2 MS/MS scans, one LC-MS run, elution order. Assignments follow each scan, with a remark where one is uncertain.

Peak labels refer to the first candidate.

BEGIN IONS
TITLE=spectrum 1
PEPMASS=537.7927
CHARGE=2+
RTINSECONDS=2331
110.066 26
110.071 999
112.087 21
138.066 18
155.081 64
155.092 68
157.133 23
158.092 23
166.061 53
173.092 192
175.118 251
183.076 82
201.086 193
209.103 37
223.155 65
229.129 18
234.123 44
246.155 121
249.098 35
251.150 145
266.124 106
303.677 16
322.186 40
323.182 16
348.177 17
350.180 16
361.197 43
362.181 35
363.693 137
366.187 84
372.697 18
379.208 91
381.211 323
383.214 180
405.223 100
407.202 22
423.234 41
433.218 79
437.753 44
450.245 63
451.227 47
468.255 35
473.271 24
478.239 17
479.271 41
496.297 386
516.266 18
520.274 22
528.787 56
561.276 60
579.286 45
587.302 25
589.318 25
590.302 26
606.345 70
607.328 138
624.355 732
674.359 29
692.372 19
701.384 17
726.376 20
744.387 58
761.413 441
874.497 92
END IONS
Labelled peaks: nothing assigned
Top hit: no peptide assigned

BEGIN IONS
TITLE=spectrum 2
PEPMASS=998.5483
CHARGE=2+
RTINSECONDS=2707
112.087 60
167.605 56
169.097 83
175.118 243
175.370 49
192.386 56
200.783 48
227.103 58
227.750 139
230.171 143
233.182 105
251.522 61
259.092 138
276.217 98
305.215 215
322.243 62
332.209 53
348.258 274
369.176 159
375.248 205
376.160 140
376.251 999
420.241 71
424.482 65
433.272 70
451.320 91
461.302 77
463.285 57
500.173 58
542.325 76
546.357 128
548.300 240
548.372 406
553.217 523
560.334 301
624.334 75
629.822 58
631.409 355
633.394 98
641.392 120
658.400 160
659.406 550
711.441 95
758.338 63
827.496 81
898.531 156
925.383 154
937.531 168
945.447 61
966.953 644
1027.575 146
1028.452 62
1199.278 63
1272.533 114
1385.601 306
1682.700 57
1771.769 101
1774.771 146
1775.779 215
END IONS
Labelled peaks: nothing assigned
Top hit: no peptide assigned

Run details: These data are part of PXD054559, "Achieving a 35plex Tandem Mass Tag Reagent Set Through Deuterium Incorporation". Source species: Homo sapiens. The sample: material: cells. The digest was prepared with trypsin. Tandem mass spectra were obtained by HCD.